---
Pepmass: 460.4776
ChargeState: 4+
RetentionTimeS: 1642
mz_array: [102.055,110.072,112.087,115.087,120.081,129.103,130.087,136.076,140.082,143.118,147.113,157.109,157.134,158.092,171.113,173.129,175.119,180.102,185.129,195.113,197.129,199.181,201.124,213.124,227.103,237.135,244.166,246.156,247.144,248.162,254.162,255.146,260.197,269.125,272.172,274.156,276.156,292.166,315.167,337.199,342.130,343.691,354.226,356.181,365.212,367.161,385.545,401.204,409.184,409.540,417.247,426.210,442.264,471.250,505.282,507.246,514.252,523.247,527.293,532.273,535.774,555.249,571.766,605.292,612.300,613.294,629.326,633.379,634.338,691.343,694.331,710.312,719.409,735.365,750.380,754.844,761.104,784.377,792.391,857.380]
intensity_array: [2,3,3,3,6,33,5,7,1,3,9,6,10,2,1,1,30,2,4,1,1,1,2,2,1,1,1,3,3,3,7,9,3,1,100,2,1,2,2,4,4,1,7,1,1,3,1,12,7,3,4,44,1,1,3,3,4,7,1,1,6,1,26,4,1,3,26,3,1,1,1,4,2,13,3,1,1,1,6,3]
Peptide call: RPGDERFPRDPEDPR (confidence 0.99)
Mods: none
Molecular formula: C77H119N27O26
Calculated mass: 1837.8820 Da
Mass error: -0.4 ppm
Share of listed intensity explained: 49%
Cleavages seen: 7 of 14
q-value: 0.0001
Species: Homo sapiens
Observed mass: 1837.881 Da
Order not fixed by the main ion series: R1-P2, G3-D4, F7-D10, P11-D13
Matched peaks:
102.06,imm(E)
112.09,imm(R-NH3)
120.08,imm(F)
157.11,y1-H2O
158.09,y1-NH3
175.12,y1
227.10,internal PE
237.14,b2-NH3
254.16,b2
255.15,y2-NH3
269.13,b5-H2O(2+)
272.17,y2
342.13,internal DPE
356.18,b6(2+)
409.18,b4-NH3
409.54,b10(3+)
426.21,b4
523.25,b13(3+)
555.25,b5
605.29,b10-NH3(2+)
613.29,y5
694.33,b6-NH3
710.31,y6-H2O

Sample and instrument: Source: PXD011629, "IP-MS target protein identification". Sample conditions: material: SDS-PAGE gel band of immunoprecipitate; treatment: immunoprecipitation with monoclonal antibody; extract: antibody pull-down, in-gel digest. The protein sample was treated with trypsin for digestion. Fragment ions were generated by HCD.